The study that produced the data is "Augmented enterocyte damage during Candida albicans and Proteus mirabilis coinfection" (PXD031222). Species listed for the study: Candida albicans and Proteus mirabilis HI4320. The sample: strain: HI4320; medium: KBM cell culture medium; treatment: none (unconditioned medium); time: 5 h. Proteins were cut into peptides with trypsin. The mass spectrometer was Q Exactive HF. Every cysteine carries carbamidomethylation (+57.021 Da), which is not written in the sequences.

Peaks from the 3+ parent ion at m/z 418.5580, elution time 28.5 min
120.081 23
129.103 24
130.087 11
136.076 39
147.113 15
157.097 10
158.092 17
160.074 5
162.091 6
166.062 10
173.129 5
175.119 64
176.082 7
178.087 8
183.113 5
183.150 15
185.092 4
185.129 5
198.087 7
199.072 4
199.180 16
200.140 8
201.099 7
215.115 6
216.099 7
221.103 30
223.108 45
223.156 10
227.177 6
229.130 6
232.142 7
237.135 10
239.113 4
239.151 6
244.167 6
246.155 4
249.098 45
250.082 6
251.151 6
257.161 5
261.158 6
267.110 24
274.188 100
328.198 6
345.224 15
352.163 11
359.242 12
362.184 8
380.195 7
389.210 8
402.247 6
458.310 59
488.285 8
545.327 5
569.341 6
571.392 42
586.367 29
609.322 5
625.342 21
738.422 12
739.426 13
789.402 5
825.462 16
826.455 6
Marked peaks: 175.119 [y1], 274.188 [y2], 389.210 [y3], 488.285 [y4], 625.342 [y5], 738.422 [y6], 825.462 [y7], 157.097 [b2], 158.092 [y1-NH3], 257.161 [y2-NH3], 129.103 [a2], 352.163 [internal-HVD]
Possible peptides:
- VGGSQSLHVDVR (confidence 0.99)
Mods: none
Monoisotopic mass: 1252.6524 Da
Error: -0.2 ppm
Intensity explained: 31%
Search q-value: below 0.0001
Species: Proteus mirabilis
Neutral mass: 1252.652 Da
Order not shown by the fragments: V1-G2, G3-Q5